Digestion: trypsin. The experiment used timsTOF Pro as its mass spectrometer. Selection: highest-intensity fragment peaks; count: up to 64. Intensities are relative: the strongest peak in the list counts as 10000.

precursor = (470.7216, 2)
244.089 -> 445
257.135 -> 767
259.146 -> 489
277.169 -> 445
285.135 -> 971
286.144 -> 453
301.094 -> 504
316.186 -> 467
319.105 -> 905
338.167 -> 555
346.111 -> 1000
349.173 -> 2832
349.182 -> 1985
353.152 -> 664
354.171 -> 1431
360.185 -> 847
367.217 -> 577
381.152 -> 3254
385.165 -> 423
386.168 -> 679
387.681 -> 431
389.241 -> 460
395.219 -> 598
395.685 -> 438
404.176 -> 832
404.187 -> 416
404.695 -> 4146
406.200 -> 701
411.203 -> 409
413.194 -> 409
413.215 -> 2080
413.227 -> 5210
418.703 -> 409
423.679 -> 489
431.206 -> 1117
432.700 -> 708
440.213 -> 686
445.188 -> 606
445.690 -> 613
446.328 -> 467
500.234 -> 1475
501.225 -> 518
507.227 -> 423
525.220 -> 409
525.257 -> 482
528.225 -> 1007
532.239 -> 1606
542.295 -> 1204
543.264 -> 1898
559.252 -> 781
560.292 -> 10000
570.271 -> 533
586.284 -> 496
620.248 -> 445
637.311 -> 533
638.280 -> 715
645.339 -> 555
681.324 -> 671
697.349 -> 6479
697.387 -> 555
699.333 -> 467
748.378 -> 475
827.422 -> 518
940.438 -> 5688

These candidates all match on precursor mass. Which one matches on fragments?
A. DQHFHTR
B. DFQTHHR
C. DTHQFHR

Candidate A. b and y ions matched in the spectrum: 8 for A, 1 for B and 1 for C.

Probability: 0.98
Peak labels:
| m/z | ion |
|---|---|
| 244.09 | b2 |
| 285.14 | internal HF |
| 349.18 | y5++ |
| 353.15 | a3 |
| 381.15 | b3 |
| 395.22 | y3-H2O |
| 404.70 | y6-NH3++ |
| 413.19 | internal QHF |
| 413.22 | y6++ |
| 413.23 | y3 |
| 528.23 | b4 |
| 543.26 | y4-NH3 |
| 560.29 | y4 |
| 697.35 | y5 |
| 940.44 | p |